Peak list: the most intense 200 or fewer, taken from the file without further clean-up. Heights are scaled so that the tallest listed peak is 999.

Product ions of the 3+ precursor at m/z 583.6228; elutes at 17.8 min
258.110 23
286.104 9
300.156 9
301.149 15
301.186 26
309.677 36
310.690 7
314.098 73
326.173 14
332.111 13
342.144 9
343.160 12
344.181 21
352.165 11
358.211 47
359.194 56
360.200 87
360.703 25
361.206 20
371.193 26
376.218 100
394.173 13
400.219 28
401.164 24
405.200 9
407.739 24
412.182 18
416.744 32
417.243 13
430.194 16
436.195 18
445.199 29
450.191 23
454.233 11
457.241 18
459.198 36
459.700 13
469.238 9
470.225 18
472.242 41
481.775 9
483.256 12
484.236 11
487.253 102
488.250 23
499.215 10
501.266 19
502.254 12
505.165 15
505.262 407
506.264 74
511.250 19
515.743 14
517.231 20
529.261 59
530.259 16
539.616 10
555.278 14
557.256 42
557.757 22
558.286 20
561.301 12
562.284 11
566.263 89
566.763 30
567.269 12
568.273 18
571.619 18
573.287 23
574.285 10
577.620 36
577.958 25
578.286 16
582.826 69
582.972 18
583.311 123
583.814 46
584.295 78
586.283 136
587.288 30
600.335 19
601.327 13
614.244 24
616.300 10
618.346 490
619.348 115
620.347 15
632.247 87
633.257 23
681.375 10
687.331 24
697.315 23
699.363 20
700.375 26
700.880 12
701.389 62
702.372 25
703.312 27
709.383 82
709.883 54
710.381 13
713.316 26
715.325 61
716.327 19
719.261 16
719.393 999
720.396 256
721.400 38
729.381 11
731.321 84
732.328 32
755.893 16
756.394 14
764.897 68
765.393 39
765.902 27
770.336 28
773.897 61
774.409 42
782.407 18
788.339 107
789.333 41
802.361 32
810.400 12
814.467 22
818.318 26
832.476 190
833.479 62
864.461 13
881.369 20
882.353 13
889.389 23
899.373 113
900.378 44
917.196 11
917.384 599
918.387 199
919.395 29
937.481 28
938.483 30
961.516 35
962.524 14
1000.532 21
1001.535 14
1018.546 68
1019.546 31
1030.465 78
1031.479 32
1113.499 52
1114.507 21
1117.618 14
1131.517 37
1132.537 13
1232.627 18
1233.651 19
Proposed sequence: DSEGKDVGEITLEQTK, almost certain
Theoretical neutral mass: 1747.8476 Da
Matched intensity: 79%
Source protein: Superoxide dismutase [Cu-Zn] (sodC, Q1D024)
Protein positions: 55-70
Stretches of unproven order: D1-S2, G4-K5, Q14-K16
Matched peaks:
258.110 int EQ
300.156 int GEI
301.149 int GKD
309.677 y5^2
314.098 b3-H2O
326.173 int EIT-H2O
332.111 b3
344.181 int EIT
358.211 y3-H2O
359.194 y3-NH3
360.200 y6^2
360.703 y6^2 M+1
361.206 y6^2 M+2
371.193 int LEQ
376.218 y3
400.219 int GKDV
401.164 int DVGE
407.739 y7-H2O^2
416.744 y7^2
417.243 y7^2 M+1
430.194 int EGKD
450.191 b9-H2O^2
459.198 b9^2
459.700 b9^2 M+1
472.242 int TLEQ
487.253 y4-H2O
499.215 b5-H2O
501.266 y9-NH3^2
505.262 y4
506.264 y4 M+1
515.743 b10^2
517.231 b5
557.256 b11-H2O^2
557.757 b11-H2O^2 M+1
566.263 b11^2
566.763 b11^2 M+1
567.269 b11^2 M+2
577.620 precursor-H2O^3
577.958 precursor-H2O^3 M+1
600.335 y5-H2O
601.327 y5-NH3
614.244 b6-H2O
618.346 y5
619.348 y5 M+1
620.347 y5 M+2
632.247 b6
687.331 b13^2
700.375 y13-H2O^2
700.880 y13-H2O^2 M+1
701.389 y6-H2O
702.372 y6-NH3
709.383 y13^2
709.883 y13^2 M+1
710.381 y13^2 M+2
713.316 b7-H2O
719.393 y6
720.396 y6 M+1
721.400 y6 M+2
731.321 b7
732.328 b7 M+1
764.897 y14-H2O^2
765.393 y14-H2O^2 M+1
765.902 y14-H2O^2 M+2
770.336 b8-H2O
773.897 y14^2
788.339 b8
814.467 y7-H2O
832.476 y7
833.479 y7 M+1
889.389 a9
899.373 b9-H2O
900.378 b9-H2O M+1
917.384 b9
918.387 b9 M+1
919.395 b9 M+2
961.516 y8
962.524 y8 M+1
1000.532 y9-H2O
1001.535 y9-H2O M+1
1018.546 y9
1019.546 y9 M+1
1030.465 b10
1113.499 b11-H2O
1114.507 b11-H2O M+1
1117.618 y10
1131.517 b11
1232.627 y11
Likely also present: KVSFAAPYPGK (2+), giving y3 301.186, y5 561.301, b8 864.461, y9 937.481

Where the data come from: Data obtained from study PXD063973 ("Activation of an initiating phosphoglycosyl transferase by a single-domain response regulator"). The sample derives from Myxococcus xanthus DK 1622. Sample conditions: strain: DK1622 background; material: cells. Digested with trypsin. Spectra from Orbitrap Exploris 480, fragmentation method HCD.